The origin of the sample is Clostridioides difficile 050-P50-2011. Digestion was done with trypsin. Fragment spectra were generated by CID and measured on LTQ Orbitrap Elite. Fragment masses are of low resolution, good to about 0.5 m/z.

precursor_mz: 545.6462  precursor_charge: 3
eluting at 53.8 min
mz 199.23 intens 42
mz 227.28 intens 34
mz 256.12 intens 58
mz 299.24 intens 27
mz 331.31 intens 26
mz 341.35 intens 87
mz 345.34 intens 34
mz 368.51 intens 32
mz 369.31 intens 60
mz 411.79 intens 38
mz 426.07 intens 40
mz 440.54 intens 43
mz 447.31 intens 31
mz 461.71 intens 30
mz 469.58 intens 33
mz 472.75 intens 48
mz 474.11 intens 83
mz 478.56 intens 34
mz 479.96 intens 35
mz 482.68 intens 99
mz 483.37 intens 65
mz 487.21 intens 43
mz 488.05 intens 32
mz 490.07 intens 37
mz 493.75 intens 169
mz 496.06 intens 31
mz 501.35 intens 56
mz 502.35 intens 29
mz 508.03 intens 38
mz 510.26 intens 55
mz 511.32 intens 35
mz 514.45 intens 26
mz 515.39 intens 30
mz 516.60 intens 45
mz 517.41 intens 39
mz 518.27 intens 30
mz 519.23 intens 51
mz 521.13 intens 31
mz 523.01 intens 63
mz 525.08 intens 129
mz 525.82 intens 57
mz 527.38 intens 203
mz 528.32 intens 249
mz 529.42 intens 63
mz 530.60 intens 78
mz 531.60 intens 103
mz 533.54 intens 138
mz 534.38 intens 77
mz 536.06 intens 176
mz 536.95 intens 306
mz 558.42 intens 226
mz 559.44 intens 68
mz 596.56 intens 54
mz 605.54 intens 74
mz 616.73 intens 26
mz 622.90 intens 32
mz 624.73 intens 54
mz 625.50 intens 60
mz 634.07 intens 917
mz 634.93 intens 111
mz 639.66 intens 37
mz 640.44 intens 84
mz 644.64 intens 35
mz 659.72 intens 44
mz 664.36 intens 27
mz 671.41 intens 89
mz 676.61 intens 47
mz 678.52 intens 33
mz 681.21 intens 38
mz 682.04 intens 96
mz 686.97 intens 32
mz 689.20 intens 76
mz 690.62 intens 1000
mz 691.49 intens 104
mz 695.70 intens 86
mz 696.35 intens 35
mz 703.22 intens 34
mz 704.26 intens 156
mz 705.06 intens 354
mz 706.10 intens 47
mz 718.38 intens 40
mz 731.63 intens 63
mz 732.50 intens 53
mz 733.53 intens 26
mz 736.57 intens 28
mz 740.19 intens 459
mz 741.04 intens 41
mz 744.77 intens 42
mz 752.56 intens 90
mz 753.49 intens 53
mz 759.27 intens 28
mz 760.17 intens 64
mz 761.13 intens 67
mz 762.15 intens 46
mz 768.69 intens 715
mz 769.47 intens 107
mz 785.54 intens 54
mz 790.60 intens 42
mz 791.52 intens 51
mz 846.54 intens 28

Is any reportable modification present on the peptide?
No modifications to list.

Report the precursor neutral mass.
The value is 1633.917 Da, the product of (m/z − 1.00728) and 3.

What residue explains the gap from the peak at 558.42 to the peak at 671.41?
It works out to 112.99, which fits leucine or isoleucine (L/I) (residue mass 113.08).

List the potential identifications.
VGVLGEHASNLGGIIAK - secure

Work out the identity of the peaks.
690.62 y14++ | 634.07 y13++ | 768.69 y16++ | 740.19 y15++ | 558.42 y6+ | 527.38 a6+ | 493.75 y15+++ | 482.68 b10++ | 671.41 y7+ | 341.35 a4+ | 559.44 y6+ M+1 | 369.31 b4+ | 256.12 b3+ | 501.35 y5+ | 785.54 y8+ | 331.31 y3+

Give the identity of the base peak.
The peak at m/z 690.62 belongs to y14++, i.e. the last 14 residues (LGEHASNLGGIIAK), charge 2+.

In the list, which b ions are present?
b3, b4 and b10.

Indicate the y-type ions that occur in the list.
y3, y5, y6, y7, y8, y13, y14, y15 and y16.